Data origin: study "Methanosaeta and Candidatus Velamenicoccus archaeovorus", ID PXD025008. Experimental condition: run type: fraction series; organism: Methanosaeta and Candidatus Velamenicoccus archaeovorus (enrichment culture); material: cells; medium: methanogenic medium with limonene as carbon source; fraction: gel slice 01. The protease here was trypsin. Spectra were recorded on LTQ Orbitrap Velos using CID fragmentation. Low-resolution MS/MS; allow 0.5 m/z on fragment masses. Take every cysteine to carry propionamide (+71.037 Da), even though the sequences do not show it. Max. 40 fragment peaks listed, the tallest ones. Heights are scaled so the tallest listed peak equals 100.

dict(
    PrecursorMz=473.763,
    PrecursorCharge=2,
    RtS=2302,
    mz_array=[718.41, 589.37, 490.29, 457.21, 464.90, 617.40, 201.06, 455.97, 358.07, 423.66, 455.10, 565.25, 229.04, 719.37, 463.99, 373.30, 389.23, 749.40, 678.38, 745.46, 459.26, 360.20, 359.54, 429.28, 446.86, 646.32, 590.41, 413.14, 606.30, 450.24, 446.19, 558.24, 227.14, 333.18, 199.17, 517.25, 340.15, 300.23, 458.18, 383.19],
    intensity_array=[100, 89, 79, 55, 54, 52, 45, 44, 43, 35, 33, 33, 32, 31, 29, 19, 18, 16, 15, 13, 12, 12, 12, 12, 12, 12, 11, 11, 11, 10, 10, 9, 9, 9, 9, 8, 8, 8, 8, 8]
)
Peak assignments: 389.23 [y3 +TLR] | 490.29 [y4 +T] | 589.37 [y5 +V] | 718.41 [y6 +E] | 229.04 [b2 +DL] | 358.07 [b3 +E] | 457.21 [b4 +V] | 558.24 [b5 +T] | 340.15 [b3-H2O] | 201.06 [a2] | 464.90 [precursor-H2O^2] | 458.18 [b4 13C] | 590.41 [y5 13C] | 719.37 [y6 13C]
Candidate peptides: {"DLEVTTLR": "probable, 95%"}
Modifications: none
Theoretical neutral mass: 945.5131 Da
Precursor neutral mass: 945.511 Da
Stretches of unproven order: D1-L2, T6-R8